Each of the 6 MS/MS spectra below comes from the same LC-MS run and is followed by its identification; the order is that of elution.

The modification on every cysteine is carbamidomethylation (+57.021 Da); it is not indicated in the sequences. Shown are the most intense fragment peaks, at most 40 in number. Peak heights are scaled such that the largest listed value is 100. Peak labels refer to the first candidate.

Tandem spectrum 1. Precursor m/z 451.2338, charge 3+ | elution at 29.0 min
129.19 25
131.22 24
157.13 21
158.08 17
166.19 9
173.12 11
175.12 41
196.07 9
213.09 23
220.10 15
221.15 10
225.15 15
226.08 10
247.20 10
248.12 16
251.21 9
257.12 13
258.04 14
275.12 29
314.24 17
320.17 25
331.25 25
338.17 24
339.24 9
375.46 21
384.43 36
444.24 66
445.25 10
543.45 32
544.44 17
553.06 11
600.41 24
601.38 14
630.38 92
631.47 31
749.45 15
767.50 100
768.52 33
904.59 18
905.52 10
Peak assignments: 175.12 y1, 331.25 y3, 166.19 y3++, 444.24 y4, 543.45 y5, 630.38 y6, 767.50 y7, 384.43 y7++, 904.59 y8, 553.06 y10++, 248.12 b2, 157.13 y1-H2O, 314.24 y3-NH3, 749.45 y7-H2O, 375.46 y7-H2O++, 220.10 a2, 445.25 y4 13C, 631.47 y6 13C, 768.52 y7 13C, 905.52 y8 13C
Candidates:
  SCSIHHSVLGVR, probability 99%
Matched intensity: 65%

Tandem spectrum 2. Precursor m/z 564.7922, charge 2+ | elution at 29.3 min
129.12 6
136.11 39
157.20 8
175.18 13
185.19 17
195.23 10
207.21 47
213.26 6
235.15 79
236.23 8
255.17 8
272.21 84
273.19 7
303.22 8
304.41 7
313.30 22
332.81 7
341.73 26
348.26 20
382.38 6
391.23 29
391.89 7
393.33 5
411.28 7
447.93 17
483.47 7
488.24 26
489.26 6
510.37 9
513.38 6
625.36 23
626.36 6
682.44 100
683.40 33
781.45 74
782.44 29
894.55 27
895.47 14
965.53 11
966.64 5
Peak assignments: 175.18 y1, 272.21 y2, 488.24 y4, 625.36 y5, 313.30 y5++, 682.44 y6, 341.73 y6++, 781.45 y7, 391.23 y7++, 894.55 y8, 447.93 y8++, 965.53 y9, 483.47 y9++, 235.15 b2, 348.26 b3, 157.20 y1-H2O, 255.17 y2-NH3, 332.81 y6-H2O++, 382.38 y7-H2O++, 207.21 a2, 489.26 y4 13C, 626.36 y5 13C, 683.40 y6 13C, 782.44 y7 13C, 895.47 y8 13C, 966.64 y9 13C
Candidates:
  YAIVGHSEPR, probability 99%
Matched intensity: 84%

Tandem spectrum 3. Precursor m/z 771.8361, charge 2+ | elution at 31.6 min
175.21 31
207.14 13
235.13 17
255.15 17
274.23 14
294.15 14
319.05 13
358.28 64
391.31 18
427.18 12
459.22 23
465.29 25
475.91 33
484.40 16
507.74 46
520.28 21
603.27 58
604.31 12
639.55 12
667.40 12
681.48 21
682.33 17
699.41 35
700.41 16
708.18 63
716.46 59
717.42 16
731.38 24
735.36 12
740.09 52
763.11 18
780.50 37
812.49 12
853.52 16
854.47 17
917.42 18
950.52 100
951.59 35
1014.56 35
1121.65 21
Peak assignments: 175.21 y1, 391.31 y3, 520.28 y4, 667.40 y5, 780.50 y6, 917.42 y7, 459.22 y7++, 1014.56 y8, 507.74 y8++, 716.46 y12++, 358.28 b3, 735.36 a7, 763.11 parent-H2O++
Candidates:
  (-17.03)-QVM(+15.99)GNPHIM(+15.99)ESER, probability 99%
Matched intensity: 36%; Source protein: Phycobilisome linker polypeptide (C7K08_00720, A0A2P7EIA9)

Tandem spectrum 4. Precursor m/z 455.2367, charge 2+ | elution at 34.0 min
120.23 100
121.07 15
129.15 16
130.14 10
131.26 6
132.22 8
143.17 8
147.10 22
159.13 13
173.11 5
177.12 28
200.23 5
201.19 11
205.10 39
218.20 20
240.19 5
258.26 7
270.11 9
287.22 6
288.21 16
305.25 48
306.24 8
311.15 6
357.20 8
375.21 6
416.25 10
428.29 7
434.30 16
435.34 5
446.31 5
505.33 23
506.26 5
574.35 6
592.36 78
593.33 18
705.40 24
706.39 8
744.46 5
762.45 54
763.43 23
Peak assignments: 147.10 y1, 218.20 y2, 305.25 y3, 434.30 y4, 505.33 y5, 592.36 y6, 705.40 y7, 762.45 y8, 205.10 b2, 763.43 b8, 129.15 y1-H2O, 200.23 y2-H2O, 201.19 y2-NH3, 287.22 y3-H2O, 288.21 y3-NH3, 416.25 y4-H2O, 574.35 y6-H2O, 744.46 y8-H2O, 177.12 a2, 446.31 parent-H2O++, 435.34 y4 13C, 506.26 y5 13C, 593.33 y6 13C, 706.39 y7 13C
Candidates:
  FGLSAESAK, probability 99%
Matched intensity: 69%

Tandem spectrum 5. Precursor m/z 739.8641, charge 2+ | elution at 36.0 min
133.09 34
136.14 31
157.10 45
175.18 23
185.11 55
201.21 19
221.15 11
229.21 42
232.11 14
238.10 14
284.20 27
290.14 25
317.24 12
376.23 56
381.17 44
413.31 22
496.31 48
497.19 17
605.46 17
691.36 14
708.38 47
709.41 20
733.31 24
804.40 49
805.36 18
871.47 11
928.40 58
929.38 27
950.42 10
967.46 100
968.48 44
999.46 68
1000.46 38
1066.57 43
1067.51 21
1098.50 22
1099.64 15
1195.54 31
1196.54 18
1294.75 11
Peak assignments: 175.18 y1, 376.23 y4, 605.46 y6, 733.31 y7, 804.40 y8, 967.46 y9, 1066.57 y10, 1195.54 y11, 1294.75 y12, 185.11 b2, 284.20 b3, 413.31 b4, 950.42 y9-NH3, 157.10 a2 or y1-H2O, 136.14 Imm-Y, 805.36 y8 13C, 968.48 y9 13C, 1067.51 y10 13C, 1196.54 y11 13C
Candidates:
  AIVEVYAQNDGGSR, probability 99%
Matched intensity: 52%

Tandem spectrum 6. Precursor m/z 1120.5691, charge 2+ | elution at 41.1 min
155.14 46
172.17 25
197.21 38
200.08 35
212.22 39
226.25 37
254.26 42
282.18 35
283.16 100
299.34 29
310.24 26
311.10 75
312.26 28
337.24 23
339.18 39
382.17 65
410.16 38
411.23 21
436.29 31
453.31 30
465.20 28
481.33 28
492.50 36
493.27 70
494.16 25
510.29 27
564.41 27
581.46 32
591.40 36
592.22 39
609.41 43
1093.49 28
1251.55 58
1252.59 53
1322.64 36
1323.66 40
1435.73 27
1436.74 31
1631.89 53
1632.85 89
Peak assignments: 1093.49 y10, 1251.55 y12, 1322.64 y13, 1435.73 y14, 1631.89 y16, 200.08 b2, 299.34 b3, 453.31 b5, 510.29 b6, 609.41 b7, 282.18 b3-NH3, 339.18 b4-NH3, 436.29 b5-NH3, 493.27 b6-NH3, 591.40 b7-H2O, 172.17 a2, 494.16 b6-NH3 13C, 1252.59 y12 13C
Candidates:
  QAVGPGVPVLAGTGSNCTQEAVK, probability 90%
Matched intensity: 42%

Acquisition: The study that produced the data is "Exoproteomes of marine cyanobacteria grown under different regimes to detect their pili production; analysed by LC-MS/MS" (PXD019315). Taxon: Synechococcus sp. The study asks whether a type IV pilus helps marine picocyanobacteria stay suspended in the water column. Exoproteomes and cellular proteomes of wild-type Synechococcus sp. WH7803 were compared with a pili deletion mutant grown in ASW medium under optimal conditions. Culture supernatants filtered (0.22 µm) and TCA-precipitated; cell pellets in LDS buffer; short SDS-PAGE, in-gel trypsin digestion; nanoLC (Ultimate 3000) Orbitrap Fusion MS/MS; MaxQuant LFQ. The sample: strain: WH7803; genotype: wild type; medium: ASW medium. Proteolysis: trypsin. The peptide ions were fragmented by HCD; the mass spectrometer was Orbitrap Fusion. Fragments were measured at unit resolution, so match them within 0.5 m/z.